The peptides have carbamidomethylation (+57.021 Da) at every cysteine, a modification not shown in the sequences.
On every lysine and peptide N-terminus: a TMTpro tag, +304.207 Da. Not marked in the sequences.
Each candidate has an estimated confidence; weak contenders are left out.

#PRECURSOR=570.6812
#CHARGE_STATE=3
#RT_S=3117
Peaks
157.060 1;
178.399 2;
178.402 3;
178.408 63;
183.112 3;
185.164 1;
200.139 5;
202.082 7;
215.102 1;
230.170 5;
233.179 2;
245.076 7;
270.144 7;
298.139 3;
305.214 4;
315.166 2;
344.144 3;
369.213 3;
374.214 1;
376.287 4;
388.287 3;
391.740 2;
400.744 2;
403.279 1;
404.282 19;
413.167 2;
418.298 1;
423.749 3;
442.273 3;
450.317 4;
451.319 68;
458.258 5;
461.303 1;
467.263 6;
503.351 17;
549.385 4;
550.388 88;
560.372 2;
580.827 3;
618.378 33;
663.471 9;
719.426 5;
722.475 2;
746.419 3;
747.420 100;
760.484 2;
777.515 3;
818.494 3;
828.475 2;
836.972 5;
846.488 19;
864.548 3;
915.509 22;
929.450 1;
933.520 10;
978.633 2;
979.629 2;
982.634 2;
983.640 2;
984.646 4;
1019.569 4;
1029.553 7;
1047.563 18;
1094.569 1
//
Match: VVDEVSNIVK
How sure: very high, 99%
Modifications: only the fixed ones
Precursor mass error: -0.2 ppm
Neutral mass: 1709.022 Da
Order taken from the database: none
Peak assignments: 747.42 [b4], 550.39 [y2], 451.32 [y1], 618.38 [b3], 915.51 [b6-H2O], 846.49 [b5], 404.28 [b1], 1047.56 [b7], 503.35 [b2], 933.52 [b6], 663.47 [y3], 202.08 [int. SN], 1029.55 [b7-H2O], 245.08 [int. DE], 719.43 [a4], 305.21 [tag ion], 376.29 [a1], 1019.57 [a7], 777.52 [y4], 818.49 [a5], 864.55 [y5], 344.14 [int. VDE], 315.17 [int. SNI], 828.48 [b5-H2O], 760.48 [y4-NH3], 215.10 [int. VD]

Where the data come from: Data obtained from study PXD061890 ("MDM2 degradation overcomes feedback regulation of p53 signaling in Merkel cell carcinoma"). In terms of species, the sample is from Homo sapiens. The peptides come from proteins digested with trypsin. The fragmentation method was HCD, and the measurements were made on Orbitrap Fusion Lumos.